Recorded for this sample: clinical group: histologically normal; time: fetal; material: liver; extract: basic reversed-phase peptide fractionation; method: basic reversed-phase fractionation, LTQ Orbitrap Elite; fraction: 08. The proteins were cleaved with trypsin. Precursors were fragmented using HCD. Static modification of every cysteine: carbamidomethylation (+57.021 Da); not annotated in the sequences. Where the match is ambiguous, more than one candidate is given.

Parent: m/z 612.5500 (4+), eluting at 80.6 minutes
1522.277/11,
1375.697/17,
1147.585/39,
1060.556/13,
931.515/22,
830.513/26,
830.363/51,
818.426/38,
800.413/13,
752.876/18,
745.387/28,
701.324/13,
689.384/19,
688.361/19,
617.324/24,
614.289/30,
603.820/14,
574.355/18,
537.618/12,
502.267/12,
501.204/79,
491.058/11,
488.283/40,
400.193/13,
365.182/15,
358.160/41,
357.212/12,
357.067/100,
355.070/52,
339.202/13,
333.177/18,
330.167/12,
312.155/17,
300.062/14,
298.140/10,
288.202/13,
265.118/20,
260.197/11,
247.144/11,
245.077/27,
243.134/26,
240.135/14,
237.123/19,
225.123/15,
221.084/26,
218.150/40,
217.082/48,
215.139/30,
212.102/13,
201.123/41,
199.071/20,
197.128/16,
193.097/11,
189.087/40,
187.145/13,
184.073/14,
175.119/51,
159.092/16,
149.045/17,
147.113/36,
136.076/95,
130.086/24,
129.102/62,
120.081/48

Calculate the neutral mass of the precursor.
With 1.00728 as the proton mass, (m/z − 1.00728) × 4 = 2446.171 Da.

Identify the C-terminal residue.
Residue: lysine (K).

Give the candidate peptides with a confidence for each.
RNDDISELEDLSELEDLKDAK [99%]

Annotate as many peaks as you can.
- y1-H2O, 129.102
- y1-NH3, 130.086
- y1, 147.113
- y2-NH3, 201.123
- y2, 218.150
- internal ISE-H2O, 312.155
- internal ISE, 330.167
- y3, 333.177
- internal DLK, 357.212
- internal LED, 358.160
- b4, 501.204
- y5, 574.355
- b5, 614.289
- y6, 689.384
- b6, 701.324
- y13^2+, 752.876
- y7-H2O, 800.413
- y7, 818.426
- b7, 830.363
- y8, 931.515
- y9, 1060.556
- y10, 1147.585
- y12, 1375.697

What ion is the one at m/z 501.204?
m/z 501.204 is identified as b4, representing the first 4 residues (RNDD), charge 1+.